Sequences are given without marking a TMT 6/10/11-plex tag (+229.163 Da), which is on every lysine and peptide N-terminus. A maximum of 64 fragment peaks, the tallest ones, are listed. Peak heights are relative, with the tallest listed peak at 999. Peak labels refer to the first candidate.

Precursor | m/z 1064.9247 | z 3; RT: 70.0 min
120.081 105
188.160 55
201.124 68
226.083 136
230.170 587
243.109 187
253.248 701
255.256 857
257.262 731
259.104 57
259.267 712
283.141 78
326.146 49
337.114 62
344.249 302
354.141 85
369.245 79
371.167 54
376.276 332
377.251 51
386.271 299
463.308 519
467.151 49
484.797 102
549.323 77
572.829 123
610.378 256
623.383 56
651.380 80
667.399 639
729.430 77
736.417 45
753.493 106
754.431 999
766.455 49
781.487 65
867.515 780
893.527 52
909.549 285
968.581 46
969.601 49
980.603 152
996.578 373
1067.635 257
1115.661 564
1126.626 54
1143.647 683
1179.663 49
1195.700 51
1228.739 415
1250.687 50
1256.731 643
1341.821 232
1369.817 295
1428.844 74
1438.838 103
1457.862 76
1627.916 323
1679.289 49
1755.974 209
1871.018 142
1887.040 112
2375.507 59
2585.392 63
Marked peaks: 120.081 = Imm-F, 201.124 = int. LS, 230.170 = tag ion, 243.109 = int. NQ, 259.104 = int. SGN, 283.141 = int. PGQ, 371.167 = int. QNQ, 376.276 = y1, 386.271 = b1, 463.308 = y2, 610.378 = y3, 651.380 = b4-NH3, 667.399 = y4, 736.417 = y5-H2O, 753.493 = a5, 754.431 = y5, 781.487 = b5, 867.515 = y6, 909.549 = b6, 968.581 = a7, 980.603 = y7, 996.578 = b7, 1067.635 = y8, 1115.661 = a8, 1126.626 = b8-NH3, 1143.647 = b8, 1195.700 = y9, 1228.739 = a9, 1256.731 = b9, 1341.821 = a10, 1369.817 = b10, 1438.838 = b11-H2O, 1627.916 = b13, 1755.974 = b14
Likeliest peptide: RPGQIQSFLLSGNQNQQSILSGFSK
P(correct): 0.50
Not ruled out: RPGQLQSFLLSGNQNQQSILSGFSK (prob. 0.50)
Measured neutral mass: 3191.752 Da

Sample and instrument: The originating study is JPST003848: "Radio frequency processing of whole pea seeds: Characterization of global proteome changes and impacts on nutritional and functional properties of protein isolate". The specimen is from Lathyrus oleraceus subsp. oleraceus. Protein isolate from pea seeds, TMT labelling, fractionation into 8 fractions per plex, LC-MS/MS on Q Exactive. The sample: material: seed protein isolate. Protease used: trypsin. Spectra were acquired on Q Exactive.